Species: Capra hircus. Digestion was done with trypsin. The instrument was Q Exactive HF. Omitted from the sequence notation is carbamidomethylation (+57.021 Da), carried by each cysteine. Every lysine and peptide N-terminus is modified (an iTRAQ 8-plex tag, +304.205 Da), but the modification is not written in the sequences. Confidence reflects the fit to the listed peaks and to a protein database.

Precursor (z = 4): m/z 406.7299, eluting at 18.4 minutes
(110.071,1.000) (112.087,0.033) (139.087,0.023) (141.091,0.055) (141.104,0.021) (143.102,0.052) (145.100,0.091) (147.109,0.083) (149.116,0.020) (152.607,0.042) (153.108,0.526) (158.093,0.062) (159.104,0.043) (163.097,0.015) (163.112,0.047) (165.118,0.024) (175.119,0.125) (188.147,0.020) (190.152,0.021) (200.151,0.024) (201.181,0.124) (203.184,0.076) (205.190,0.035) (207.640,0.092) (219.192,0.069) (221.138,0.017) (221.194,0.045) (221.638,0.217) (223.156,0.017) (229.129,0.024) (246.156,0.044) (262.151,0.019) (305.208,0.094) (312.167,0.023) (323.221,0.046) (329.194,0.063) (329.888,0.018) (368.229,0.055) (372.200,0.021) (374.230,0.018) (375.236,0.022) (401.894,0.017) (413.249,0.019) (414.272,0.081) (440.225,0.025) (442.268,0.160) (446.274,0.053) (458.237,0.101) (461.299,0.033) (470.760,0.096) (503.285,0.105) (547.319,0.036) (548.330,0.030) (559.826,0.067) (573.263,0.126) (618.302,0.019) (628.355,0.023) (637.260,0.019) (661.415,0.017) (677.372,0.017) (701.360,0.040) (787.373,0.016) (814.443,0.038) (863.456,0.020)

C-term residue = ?
Arginine, symbol R.

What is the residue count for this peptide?
Number of residues: 8.

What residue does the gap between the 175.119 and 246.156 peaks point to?
A difference of 71.037 is observed; it matches alanine (A), residue mass 71.037.

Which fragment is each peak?
- 175.12: y1 +R
- 246.16: y2 +A
- 637.26: y5 +DEM[Oxidation]
- 442.27: b1 +H
- 221.64: b1^2+
- 329.89: b3^3+ +LK
- 368.23: b4^3+ +D
- 158.09: y1-NH3
- 229.13: y2-NH3
- 329.19: y3-CH4SO
- 573.26: y5-CH4SO
- 414.27: a1
- 661.42: LKD internal
- 677.37: KDE internal
- 110.07: immonium H
- 112.09: immonium R-NH3
- 305.21: intact tag

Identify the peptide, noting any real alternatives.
{"HLKDEM[Oxidation]AR": 0.95}

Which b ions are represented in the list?
b1, b3 and b4.

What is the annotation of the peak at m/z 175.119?
m/z: 175.119 | Ion: y1 | Description: the last residue (R), charge 1+